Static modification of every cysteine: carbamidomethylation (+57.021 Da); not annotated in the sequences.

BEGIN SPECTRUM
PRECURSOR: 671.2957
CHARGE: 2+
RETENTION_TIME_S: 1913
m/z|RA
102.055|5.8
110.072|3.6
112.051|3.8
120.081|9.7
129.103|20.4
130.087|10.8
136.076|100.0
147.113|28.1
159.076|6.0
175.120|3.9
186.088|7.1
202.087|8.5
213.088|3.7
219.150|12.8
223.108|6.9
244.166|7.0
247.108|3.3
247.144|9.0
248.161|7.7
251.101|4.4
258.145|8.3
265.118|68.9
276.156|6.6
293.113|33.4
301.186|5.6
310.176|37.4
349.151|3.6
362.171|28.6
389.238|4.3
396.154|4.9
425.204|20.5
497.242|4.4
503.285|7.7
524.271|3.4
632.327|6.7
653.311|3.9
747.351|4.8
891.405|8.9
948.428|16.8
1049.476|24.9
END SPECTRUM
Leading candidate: YETGGSDENLEK, very high
Modifications: none | Formula: C55H84N14O25 | Theoretical neutral mass: 1340.5732 Da | Precursor error: +2.7 ppm | Intensity explained: 64% | Neutral mass: 1340.577 Da | Stretches of unproven order: Y1-E2, G5-S6
Peak labels: 102.055 -> immonium E; 129.103 -> y1-H2O; 130.087 -> y1-NH3; 136.076 -> immonium Y; 147.113 -> y1; 159.076 -> TG internal; 258.145 -> y2-H2O; 265.118 -> a2; 276.156 -> y2; 293.113 -> b2; 389.238 -> y3; 503.285 -> y4; 632.327 -> y5; 747.351 -> y6; 891.405 -> y8; 948.428 -> y9; 1049.476 -> y10

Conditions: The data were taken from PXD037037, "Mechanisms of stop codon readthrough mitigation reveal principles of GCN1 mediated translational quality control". The study covers Caenorhabditis elegans and Homo sapiens. The protein sample was treated with trypsin for digestion. Fragmentation: HCD; instrument: Q Exactive HF.